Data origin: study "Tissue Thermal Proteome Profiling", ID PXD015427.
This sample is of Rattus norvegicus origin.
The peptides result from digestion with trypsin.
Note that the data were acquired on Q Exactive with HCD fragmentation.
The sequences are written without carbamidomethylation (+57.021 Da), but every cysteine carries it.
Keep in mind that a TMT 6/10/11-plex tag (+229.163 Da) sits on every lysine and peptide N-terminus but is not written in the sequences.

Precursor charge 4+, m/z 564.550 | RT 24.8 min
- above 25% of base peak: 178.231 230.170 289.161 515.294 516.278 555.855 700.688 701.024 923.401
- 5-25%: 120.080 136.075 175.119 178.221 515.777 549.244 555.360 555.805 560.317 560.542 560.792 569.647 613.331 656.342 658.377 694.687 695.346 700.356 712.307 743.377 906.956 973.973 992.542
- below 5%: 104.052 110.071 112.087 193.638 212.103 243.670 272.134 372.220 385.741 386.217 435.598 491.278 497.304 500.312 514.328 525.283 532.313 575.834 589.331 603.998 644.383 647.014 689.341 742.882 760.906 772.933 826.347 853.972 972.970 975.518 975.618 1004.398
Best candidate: RQQEGFKPNYMENR, firm
Elemental formula: C92[13C]8H157N27[15N]2O28S; Calculated monoisotopic mass: 2254.1683 Da; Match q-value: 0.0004; Species: Rattus norvegicus
Marked peaks:
ion	m/z
immonium M	104.052
immonium R-NH3	112.087
immonium F	120.080
immonium Y	136.075
y1	175.119
b1^2+	193.638
tag ion	230.170
y2-NH3	272.134
y2	289.161
b4^2+	386.217
b2-NH3	497.304
b2	514.328
b9^3+	515.294
y4	549.244
b10^3+	569.647
b11^3+	613.331
b12^3+	656.342
b7-NH3^2+	658.377
y5	712.307
y10^2+	742.882
y10^2+ M+1	743.377
y6	826.347
b10^2+	853.972
y7	923.401
b6	975.518